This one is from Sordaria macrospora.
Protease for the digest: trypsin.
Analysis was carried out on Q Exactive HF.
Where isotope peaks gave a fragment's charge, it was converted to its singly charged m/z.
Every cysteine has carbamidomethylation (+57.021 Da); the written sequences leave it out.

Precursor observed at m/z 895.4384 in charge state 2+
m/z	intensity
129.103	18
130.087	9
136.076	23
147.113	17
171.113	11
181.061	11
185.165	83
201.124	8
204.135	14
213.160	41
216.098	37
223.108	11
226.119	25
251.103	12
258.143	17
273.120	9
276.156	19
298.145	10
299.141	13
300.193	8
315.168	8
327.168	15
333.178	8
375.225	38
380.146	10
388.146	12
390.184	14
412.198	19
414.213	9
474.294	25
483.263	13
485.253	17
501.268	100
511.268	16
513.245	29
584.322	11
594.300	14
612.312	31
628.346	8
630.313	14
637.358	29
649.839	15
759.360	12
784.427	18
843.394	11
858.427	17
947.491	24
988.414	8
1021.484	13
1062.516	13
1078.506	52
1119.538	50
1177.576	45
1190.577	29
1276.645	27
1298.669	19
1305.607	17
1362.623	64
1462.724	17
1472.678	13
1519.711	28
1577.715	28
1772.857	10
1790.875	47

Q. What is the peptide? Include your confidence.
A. VISQGDAGDYFYVVEK
Confidence: confident, 99%

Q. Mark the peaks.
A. 129.10 -> y1-H2O; 130.09 -> y1-NH3; 136.08 -> Imm-Y; 147.11 -> y1; 185.17 -> a2; 201.12 -> IS internal; 213.16 -> b2; 216.10 -> SQ internal; 258.14 -> y2-H2O; 273.12 -> SQG internal; 276.16 -> y2; 300.19 -> b3; 375.23 -> y3; 388.15 -> SQGD internal; 474.29 -> y4; 637.36 -> y5; 784.43 -> y6; 843.39 -> b9; 947.49 -> y7; 1062.52 -> y8; 1119.54 -> y9; 1190.58 -> y10; 1305.61 -> y11; 1362.62 -> y12; 1472.68 -> y13-H2O; 1577.72 -> y14

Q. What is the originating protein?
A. cAMP-dependent protein kinase regulatory subunit (SMACR_03233, A0A8S9A2G6), residues 157 to 172; it is shared, with other genes numbering 1.

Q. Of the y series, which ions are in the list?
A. y1, y2, y3, y4, y5, y6, y7, y8, y9, y10, y11, y12 and y14.